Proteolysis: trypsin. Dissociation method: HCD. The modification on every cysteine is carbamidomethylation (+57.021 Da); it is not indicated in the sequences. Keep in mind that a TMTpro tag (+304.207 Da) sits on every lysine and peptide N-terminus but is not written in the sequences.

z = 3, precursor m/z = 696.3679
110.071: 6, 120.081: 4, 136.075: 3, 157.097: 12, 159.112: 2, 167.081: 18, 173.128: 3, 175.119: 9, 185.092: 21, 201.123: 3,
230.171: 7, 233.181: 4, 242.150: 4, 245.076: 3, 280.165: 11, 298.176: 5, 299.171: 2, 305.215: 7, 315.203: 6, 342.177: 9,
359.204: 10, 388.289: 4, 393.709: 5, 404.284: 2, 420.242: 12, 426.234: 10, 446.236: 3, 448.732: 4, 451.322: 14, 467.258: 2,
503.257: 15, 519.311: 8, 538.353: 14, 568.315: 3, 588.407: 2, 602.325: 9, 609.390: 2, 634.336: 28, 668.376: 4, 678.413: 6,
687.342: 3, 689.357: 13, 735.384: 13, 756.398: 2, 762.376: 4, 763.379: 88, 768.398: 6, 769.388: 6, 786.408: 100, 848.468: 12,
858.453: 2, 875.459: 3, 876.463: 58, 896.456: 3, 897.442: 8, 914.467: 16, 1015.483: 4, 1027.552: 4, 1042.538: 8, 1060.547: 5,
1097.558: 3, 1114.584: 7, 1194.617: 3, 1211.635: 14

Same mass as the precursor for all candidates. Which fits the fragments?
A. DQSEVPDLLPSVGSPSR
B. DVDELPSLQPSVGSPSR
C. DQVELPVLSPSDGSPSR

Option B, DVDELPSLQPSVGSPSR. Count of matched b and y ions: 9 for A, 18 for B and 5 for C.

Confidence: 99%
Marked peaks: 786.408 y(8); 763.379 b(4); 876.463 b(5); 634.336 b(3); 185.092 internal-PS; 167.081 internal-PS-H2O; 914.467 y(9); 503.257 y(5); 1211.635 y(12); 689.357 y(7); 735.384 a(4); 420.242 b(1); 157.097 internal-VG; 848.468 a(5); 280.165 internal-LPS-H2O; 426.234 internal-PSLQ; 359.204 y(3); 175.119 y(1); 602.325 y(6); 342.177 y(3)-NH3; 897.442 y(9)-NH3; 1042.538 b(7)-H2O; 519.311 b(2); 305.215 whole tag; 1114.584 y(11); 768.398 y(8)-H2O; 769.388 y(8)-NH3; 298.176 internal-LPS; 393.709 y(8)++; 1060.547 b(7); 1027.552 y(10); 448.732 y(9)-H2O++; 242.150 internal-LQ; 201.123 internal-SL; 173.128 internal-SL-CO; 245.076 internal-DE; 896.456 y(9)-H2O; 1097.558 y(11)-NH3; 446.236 y(4); 1194.617 y(12)-NH3; 858.453 b(5)-H2O